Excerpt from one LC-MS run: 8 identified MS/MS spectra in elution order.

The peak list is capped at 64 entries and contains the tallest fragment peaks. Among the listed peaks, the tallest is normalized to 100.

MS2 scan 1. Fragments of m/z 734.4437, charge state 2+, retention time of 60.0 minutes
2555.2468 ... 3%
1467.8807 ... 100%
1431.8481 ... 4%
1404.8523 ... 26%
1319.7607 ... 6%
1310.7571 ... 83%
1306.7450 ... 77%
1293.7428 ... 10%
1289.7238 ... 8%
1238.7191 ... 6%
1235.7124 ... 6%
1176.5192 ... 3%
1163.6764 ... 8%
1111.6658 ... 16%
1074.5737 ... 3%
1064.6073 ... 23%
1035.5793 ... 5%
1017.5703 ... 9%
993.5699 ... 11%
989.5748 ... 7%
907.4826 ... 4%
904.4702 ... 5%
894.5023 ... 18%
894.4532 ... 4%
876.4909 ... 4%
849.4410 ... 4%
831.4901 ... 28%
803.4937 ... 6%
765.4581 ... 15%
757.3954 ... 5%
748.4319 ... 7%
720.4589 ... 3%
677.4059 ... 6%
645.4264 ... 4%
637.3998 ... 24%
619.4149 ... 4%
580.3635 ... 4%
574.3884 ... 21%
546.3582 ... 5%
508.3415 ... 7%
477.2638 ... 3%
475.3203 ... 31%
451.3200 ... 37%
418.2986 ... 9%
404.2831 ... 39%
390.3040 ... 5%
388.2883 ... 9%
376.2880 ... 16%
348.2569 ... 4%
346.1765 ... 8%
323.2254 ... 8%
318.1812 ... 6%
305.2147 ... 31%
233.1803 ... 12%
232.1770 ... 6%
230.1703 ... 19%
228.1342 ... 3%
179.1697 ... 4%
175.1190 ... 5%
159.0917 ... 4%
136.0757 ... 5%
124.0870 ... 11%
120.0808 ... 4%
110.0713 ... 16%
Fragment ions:
y1 +K[TMTpro] 451.3200
y2 +W 637.3998
y3 +Q 765.4581
y4 +E 894.5023
y5 +V 993.5699
y6 +A 1064.6073
b1 +[TMTpro]-V 404.2831
b2 +A 475.3203
b3 +V 574.3884
b5 +EQ 831.4901
b6 +W 1017.5703
y3-NH3 748.4319
y4-H2O 876.4909
a1 376.2880
a5 803.4937
a6 989.5748
precursor 1467.8807
immonium W 159.0917
tag ion 305.2147
Top candidate: [TMTpro]-VAVEQWK[TMTpro]
P(correct): 0.99
Also possible: none in contention
Stretches of unproven order: none

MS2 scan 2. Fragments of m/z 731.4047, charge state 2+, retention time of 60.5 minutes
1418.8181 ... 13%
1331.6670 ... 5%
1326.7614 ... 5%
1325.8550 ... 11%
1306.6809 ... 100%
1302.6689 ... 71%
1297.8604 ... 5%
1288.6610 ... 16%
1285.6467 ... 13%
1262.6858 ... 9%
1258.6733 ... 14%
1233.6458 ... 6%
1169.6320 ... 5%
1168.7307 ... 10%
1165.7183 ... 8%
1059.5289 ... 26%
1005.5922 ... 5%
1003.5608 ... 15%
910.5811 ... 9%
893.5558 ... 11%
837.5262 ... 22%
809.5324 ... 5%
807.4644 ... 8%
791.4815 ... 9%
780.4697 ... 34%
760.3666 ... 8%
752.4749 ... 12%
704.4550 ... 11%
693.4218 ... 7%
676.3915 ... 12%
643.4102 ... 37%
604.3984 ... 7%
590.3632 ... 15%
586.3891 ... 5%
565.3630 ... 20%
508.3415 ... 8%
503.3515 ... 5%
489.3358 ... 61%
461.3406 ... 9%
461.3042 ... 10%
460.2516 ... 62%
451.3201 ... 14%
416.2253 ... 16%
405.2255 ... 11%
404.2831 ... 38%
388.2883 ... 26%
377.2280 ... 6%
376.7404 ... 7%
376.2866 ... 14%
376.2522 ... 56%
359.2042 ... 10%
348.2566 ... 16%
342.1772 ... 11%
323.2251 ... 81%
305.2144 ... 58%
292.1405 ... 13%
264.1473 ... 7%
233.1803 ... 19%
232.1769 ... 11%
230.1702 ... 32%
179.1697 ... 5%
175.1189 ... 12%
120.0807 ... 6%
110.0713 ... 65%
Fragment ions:
y1 +R 175.1189
y3 +PS 359.2042
y4 +T 460.2516
b1 +[TMTpro]-V 404.2831
b2 +W 590.3632
y3-NH3 342.1772
a1 376.2866
tag ion 305.2144
Top candidate: [TMTpro]-VWISPDTPSR
P(correct): 0.90
Also possible: none in contention
Stretches of unproven order: I3-D6, P8-S9

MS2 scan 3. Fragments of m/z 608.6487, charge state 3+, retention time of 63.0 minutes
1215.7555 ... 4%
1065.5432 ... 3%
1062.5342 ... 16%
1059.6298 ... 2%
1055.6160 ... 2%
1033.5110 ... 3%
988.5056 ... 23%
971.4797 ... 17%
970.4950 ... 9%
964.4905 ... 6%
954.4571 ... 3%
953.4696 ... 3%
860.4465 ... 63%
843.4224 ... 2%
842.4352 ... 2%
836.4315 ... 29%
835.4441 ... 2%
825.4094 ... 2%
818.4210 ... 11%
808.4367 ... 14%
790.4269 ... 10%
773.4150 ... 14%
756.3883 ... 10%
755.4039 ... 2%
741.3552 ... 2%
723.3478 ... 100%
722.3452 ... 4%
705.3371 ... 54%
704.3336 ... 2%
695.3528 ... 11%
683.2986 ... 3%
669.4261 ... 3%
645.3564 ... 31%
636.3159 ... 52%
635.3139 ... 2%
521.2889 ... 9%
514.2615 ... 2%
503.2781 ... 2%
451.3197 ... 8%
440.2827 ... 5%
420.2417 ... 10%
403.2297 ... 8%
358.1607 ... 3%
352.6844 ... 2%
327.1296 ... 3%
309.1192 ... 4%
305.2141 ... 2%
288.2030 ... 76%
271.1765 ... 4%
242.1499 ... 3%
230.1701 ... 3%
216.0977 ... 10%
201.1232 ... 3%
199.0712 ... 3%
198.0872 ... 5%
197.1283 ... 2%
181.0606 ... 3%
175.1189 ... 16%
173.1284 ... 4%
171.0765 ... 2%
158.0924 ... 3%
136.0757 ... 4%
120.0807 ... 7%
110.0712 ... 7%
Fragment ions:
y1 +R 175.1189
y2 +I 288.2030
y3 +D 403.2297
y5 +IE 645.3564
y6 +Q 773.4150
y7 +S 860.4465
y8 +Q 988.5056
b1 +[TMTpro]-D 420.2417
b2 +T 521.2889
b3 +D 636.3159
b4 +S 723.3478
b5 +L 836.4315
b6 +Q 964.4905
y1-NH3 158.0924
y2-NH3 271.1765
y4-H2O 514.2615
y6-H2O 755.4039
y6-NH3 756.3883
y7-H2O 842.4352
y7-NH3 843.4224
y8-H2O 970.4950
y8-NH3 971.4797
b2-H2O 503.2781
b4-H2O 705.3371
b5-H2O 818.4210
b7-H2O 1033.5110
a4 695.3528
a5 808.4367
internal SL-CO 173.1284
internal QS-H2O 198.0872
internal SL 201.1232
internal QS 216.0977
internal LQ 242.1499
internal IED 358.1607
tag ion 305.2141
Top candidate: [TMTpro]-DTDSLQSQIEDIR
P(correct): 0.99
Also possible: none in contention
Stretches of unproven order: I9-E10

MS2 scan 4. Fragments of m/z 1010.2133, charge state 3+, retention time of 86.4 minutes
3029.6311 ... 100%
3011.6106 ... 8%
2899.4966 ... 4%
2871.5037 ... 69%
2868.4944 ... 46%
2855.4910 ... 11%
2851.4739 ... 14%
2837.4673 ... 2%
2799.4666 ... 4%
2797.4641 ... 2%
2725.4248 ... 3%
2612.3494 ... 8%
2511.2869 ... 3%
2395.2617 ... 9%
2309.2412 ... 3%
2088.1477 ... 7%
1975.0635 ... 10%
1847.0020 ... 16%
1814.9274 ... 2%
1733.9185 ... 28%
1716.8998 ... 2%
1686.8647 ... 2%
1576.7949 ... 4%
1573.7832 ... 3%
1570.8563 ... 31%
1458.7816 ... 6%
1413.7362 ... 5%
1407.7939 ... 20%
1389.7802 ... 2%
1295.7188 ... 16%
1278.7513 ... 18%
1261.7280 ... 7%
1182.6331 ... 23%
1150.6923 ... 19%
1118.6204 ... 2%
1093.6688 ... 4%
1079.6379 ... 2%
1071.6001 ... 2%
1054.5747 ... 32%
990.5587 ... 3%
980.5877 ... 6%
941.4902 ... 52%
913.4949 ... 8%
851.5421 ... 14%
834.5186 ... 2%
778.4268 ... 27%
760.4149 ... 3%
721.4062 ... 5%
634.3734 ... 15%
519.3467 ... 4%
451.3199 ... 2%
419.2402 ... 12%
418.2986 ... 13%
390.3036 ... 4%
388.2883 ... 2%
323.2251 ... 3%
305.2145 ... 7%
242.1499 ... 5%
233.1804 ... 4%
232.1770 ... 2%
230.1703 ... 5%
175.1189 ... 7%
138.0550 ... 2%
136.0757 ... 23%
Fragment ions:
y1 +R 175.1189
y3 +PF 419.2402
y4 +K[TMTpro] 851.5421
y5 +E 980.5877
y6 +L 1093.6688
y7 +G 1150.6923
y8 +Q 1278.7513
y9 +E 1407.7939
y10 +Y 1570.8563
y11 +Y 1733.9185
y12 +L 1847.0020
y13 +Q 1975.0635
y14 +L 2088.1477
y17 +SGY 2395.2617
b1 +[TMTpro]-L 418.2986
b2 +T 519.3467
b3 +D 634.3734
b4 +S 721.4062
b5 +G 778.4268
b6 +Y 941.4902
b7 +L 1054.5747
b8 +Q 1182.6331
b9 +L 1295.7188
b10 +Y 1458.7816
y4-NH3 834.5186
y8-NH3 1261.7280
y9-H2O 1389.7802
y11-NH3 1716.8998
b5-H2O 760.4149
b19-NH3 2837.4673
a1 390.3036
a6 913.4949
internal LQ 242.1499
immonium Y 136.0757
tag ion 305.2145
Top candidate: [TMTpro]-LTDSGYLQLYYEQGLEK[TMTpro]PFR
P(correct): 0.99
Also possible: none in contention
Stretches of unproven order: P18-F19

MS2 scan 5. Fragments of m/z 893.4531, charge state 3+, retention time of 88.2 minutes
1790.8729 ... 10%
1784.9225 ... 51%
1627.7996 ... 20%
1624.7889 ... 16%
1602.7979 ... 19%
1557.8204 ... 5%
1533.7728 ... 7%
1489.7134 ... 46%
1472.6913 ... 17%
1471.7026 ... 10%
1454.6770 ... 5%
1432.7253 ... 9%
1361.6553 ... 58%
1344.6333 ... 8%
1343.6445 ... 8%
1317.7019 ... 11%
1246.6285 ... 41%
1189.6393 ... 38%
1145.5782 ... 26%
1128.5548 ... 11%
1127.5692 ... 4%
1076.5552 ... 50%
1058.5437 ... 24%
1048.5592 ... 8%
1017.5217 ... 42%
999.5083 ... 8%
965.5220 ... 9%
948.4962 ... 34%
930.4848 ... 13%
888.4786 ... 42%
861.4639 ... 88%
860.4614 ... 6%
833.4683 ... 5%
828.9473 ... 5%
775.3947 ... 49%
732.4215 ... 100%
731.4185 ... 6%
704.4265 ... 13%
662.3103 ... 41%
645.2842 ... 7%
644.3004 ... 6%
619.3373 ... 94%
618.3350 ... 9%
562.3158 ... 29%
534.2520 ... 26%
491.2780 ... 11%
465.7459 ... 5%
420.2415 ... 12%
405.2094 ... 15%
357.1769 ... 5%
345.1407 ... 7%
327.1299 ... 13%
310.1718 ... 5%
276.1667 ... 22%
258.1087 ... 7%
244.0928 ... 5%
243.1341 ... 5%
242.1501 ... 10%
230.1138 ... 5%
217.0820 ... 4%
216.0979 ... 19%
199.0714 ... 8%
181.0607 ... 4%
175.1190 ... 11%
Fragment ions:
y1 +R 175.1190
y2 +T 276.1667
y3 +E 405.2094
y4 +E 534.2520
y5 +Q 662.3103
y6 +L 775.3947
y7 +L 888.4786
y8 +E 1017.5217
y9 +Q 1145.5782
y10 +T 1246.6285
y11 +D 1361.6553
y12 +Q 1489.7134
y13 +L 1602.7979
b1 +[TMTpro]-D 420.2415
b2 +A 491.2780
b3 +A 562.3158
b4 +G 619.3373
b5 +L 732.4215
b6 +E 861.4639
b7 +S 948.4962
b8 +Q 1076.5552
b9 +L 1189.6393
b10 +Q 1317.7019
b11 +D 1432.7253
b12 +T 1533.7728
b14 +QE 1790.8729
y5-H2O 644.3004
y5-NH3 645.2842
y8-H2O 999.5083
y9-H2O 1127.5692
y9-NH3 1128.5548
y11-H2O 1343.6445
y11-NH3 1344.6333
y12-H2O 1471.7026
y12-NH3 1472.6913
b7-H2O 930.4848
b8-H2O 1058.5437
a5 704.4265
a6 833.4683
a8 1048.5592
internal ES-H2O 199.0714
internal SQ 216.0979
internal ES 217.0820
internal TQ 230.1138
internal QL 242.1501
internal LE 243.1341
internal QD 244.0928
internal QE 258.1087
internal ESQ-H2O 327.1299
internal ESQ 345.1407
internal LQD 357.1769
Top candidate: [TMTpro]-DAAGLESQLQDTQELLQEETR
P(correct): 0.99
Also possible: none in contention
Stretches of unproven order: none

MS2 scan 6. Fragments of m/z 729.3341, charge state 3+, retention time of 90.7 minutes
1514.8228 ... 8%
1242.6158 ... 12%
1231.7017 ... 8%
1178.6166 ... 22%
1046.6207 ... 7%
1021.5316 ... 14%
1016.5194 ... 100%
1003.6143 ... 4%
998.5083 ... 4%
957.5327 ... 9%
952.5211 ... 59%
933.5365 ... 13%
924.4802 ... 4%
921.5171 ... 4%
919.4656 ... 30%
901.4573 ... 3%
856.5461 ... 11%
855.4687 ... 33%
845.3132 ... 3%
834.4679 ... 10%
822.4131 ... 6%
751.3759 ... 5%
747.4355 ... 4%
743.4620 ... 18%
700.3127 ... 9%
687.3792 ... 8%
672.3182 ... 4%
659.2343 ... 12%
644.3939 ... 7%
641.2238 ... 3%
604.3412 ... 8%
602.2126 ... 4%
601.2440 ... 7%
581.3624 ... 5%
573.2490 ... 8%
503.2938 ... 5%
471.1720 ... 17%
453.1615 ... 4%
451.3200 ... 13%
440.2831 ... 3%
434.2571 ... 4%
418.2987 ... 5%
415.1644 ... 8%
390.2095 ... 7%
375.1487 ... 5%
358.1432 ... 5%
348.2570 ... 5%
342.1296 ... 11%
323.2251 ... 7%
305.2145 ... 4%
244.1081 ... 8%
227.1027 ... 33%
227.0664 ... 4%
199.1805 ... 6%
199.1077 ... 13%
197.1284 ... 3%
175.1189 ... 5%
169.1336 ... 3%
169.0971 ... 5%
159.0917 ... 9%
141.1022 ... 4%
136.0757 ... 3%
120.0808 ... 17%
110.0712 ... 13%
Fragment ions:
y1 +R 175.1189
y4 +GAS 390.2095
y5 +L 503.2938
y6 +T 604.3412
y7 +M[Oxidation] 751.3759
y8 +A 822.4131
y9 +P 919.4656
y10 +P 1016.5194
y12 +PE 1242.6158
b3 +[Acetyl]-SDP 342.1296
b4 +E 471.1720
b5 +M 602.2126
b6 +G 659.2343
b7 +W 845.3132
y7-CH4SO 687.3792
y9-CH4SO 855.4687
y9-H2O 901.4573
y10-CH4SO 952.5211
y10-H2O 998.5083
y12-CH4SO 1178.6166
b2-H2O 227.0664
b4-H2O 453.1615
b6-H2O 641.2238
internal PEM 358.1432
internal MGW 375.1487
internal PEMG 415.1644
internal PEMGW 601.2440
internal PEMGWV 700.3127
immonium W 159.0917
Top candidate: [Acetyl]-SDPEMGWVPEPPAM[Oxidation]TLGASR
P(correct): 0.99
Also possible: none in contention
Stretches of unproven order: S1-P3, P9-E10, G17-S19

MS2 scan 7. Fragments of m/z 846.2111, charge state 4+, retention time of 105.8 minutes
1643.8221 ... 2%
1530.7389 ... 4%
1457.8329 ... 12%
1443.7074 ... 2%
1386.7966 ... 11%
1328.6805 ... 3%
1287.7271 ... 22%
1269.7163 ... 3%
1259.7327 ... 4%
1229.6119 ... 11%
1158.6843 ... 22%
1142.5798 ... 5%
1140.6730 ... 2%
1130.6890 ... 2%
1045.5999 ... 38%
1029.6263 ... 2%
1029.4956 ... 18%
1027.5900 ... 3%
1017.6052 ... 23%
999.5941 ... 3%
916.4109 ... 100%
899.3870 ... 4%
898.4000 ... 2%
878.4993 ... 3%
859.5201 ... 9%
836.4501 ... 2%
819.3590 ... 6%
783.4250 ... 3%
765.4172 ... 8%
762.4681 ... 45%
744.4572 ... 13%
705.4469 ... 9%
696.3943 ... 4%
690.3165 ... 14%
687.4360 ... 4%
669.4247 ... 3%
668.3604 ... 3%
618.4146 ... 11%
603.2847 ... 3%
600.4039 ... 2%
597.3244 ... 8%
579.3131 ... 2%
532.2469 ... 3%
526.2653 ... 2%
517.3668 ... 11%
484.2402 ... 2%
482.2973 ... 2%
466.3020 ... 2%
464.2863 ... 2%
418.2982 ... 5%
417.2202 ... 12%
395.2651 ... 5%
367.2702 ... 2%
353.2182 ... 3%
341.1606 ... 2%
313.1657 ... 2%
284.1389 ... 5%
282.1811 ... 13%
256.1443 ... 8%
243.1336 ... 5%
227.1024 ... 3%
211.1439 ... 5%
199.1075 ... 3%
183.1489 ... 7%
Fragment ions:
y4 417.2202
y5 +D 532.2469
y6 +A 603.2847
y7 +S 690.3165
y8 +E 819.3590
y9 +P 916.4109
y10 +I 1029.4956
y11 +I 1142.5798
y12 +S 1229.6119
y13 +V 1328.6805
y14 +D 1443.7074
y15 +S 1530.7389
y16 +L 1643.8221
b1 +[TMTpro]-L 418.2982
b2 +V 517.3668
b3 +T 618.4146
b4 +S 705.4469
b5 +G 762.4681
b6 +P 859.5201
b7 +W 1045.5999
b8 +L 1158.6843
b9 +E 1287.7271
b10 +V 1386.7966
b11 +A 1457.8329
y9-H2O 898.4000
y9-NH3 899.3870
b3-H2O 600.4039
b4-H2O 687.4360
b5-H2O 744.4572
b7-H2O 1027.5900
b8-H2O 1140.6730
b9-H2O 1269.7163
a7 1017.6052
a8 1130.6890
a9 1259.7327
internal PI-CO 183.1489
internal PE-CO 199.1075
internal PI 211.1439
internal PE 227.1024
internal LE 243.1336
internal PW-CO 256.1443
internal API 282.1811
internal PW 284.1389
internal GPW 341.1606
internal APIA 353.2182
internal PIAL 395.2651
internal PIALS 482.2973
internal PWLE 526.2653
internal PIALSD 597.3244
Top candidate: [TMTpro]-LVTSGPWLEVAPIALSDVSIIPESADANGR
P(correct): 0.99
Also possible: none in contention
Stretches of unproven order: P12-A14, A27-R30

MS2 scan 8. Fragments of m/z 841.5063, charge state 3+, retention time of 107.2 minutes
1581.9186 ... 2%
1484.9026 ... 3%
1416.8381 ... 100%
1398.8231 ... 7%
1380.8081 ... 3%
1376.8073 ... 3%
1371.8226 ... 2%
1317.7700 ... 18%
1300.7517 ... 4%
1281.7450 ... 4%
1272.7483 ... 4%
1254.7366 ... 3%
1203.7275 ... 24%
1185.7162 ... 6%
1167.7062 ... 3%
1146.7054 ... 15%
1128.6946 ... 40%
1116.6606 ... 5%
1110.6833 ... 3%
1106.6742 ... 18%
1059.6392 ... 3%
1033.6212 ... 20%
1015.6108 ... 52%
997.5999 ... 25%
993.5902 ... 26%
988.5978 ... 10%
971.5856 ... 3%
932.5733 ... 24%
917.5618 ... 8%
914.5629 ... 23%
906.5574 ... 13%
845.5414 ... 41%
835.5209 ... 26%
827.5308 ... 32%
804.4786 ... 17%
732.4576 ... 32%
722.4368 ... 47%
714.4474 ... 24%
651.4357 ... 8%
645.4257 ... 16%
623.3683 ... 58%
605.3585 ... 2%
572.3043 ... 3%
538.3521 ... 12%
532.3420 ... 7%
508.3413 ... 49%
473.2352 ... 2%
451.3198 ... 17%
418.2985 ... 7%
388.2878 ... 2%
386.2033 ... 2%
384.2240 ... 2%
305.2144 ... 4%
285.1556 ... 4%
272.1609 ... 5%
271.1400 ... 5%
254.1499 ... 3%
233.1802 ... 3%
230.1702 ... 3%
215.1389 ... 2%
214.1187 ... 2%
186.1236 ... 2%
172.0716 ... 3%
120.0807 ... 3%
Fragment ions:
y1 +K[TMTpro] 451.3198
y2 +G 508.3413
y3 +D 623.3683
y4 +V 722.4368
y5 +L 835.5209
y6 +A 906.5574
y7 +S 993.5902
y8 +I 1106.6742
y11 +GNV 1376.8073
b1 +[TMTpro]-I 418.2985
b2 +N 532.3420
b3 +L 645.4257
b4 +S 732.4576
b5 +L 845.5414
b6 +S 932.5733
b7 +T 1033.6212
b8 +L 1146.7054
b9 +G 1203.7275
b10 +N 1317.7700
b11 +V 1416.8381
y3-H2O 605.3585
b4-H2O 714.4474
b5-H2O 827.5308
b6-H2O 914.5629
b7-H2O 1015.6108
b8-H2O 1128.6946
b9-H2O 1185.7162
b10-NH3 1300.7517
b11-H2O 1398.8231
internal GN 172.0716
internal NV-CO 186.1236
internal NV 214.1187
internal TL 215.1389
internal TLG-H2O 254.1499
internal GNV 271.1400
internal TLG 272.1609
internal LGN 285.1556
internal LGNV 384.2240
internal TLGN 386.2033
tag ion 305.2144
Top candidate: [TMTpro]-INLSLSTLGNVISALVDGK[TMTpro]
P(correct): 0.99
Also possible: none in contention
Stretches of unproven order: none

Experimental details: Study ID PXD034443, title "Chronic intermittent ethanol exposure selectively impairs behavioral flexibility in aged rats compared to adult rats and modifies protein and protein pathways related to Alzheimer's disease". The sample material stems from Rattus norvegicus. The sample: material: hippocampus; time: aged (70 weeks old at start); tmt mix: ethanol gavage and water gavage rats; fraction: 8. The protease here was trypsin. The mass spectrometer used for acquisition was Q Exactive HF.